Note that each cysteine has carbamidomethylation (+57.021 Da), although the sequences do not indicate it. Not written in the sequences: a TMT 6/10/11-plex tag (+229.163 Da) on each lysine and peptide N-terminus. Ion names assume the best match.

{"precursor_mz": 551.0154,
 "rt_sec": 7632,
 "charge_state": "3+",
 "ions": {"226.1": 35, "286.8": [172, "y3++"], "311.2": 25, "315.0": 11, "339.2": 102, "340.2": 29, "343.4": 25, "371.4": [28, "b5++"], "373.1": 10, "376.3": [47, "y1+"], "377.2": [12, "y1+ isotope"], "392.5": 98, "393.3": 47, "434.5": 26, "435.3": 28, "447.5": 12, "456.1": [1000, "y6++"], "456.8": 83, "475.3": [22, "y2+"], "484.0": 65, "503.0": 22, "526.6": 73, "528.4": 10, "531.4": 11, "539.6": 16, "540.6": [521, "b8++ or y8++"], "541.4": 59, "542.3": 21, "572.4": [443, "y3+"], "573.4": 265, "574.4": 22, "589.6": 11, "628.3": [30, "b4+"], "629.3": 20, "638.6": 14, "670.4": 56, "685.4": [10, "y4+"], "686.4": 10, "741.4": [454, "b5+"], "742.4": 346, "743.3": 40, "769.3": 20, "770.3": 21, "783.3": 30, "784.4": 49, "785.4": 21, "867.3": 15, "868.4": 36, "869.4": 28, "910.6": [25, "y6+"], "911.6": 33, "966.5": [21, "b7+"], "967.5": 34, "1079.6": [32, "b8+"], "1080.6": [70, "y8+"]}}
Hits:
1. LNNGIPQIPVK 0.99
Calculated monoisotopic mass: 1650.0234 Da | Precursor mass error: +0.6 ppm | Bond coverage: 7 of 10 | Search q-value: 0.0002 | From protein: 3'-5' RNA helicase YTHDC2 (YTHDC2, Q9H6S0) | Organism: Homo sapiens | Observed mass: 1650.024 Da | Order taken from the database: L1-N3, P6-Q7

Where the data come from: Sample organism: Homo sapiens. Experimental condition: run type: fraction series; strain: Jurkat; material: cells; health: T-cell acute lymphoblastic leukemia cell line; time: 4 hours; tmt channels: vehicle (DMSO) x3, ALV1 1 µM, ALV2 1 µM; fraction: 5. Proteolysis was carried out with trypsin. MS/MS on Orbitrap Fusion Lumos, fragmentation by CID. Low-resolution MS/MS; allow 0.5 m/z on fragment masses.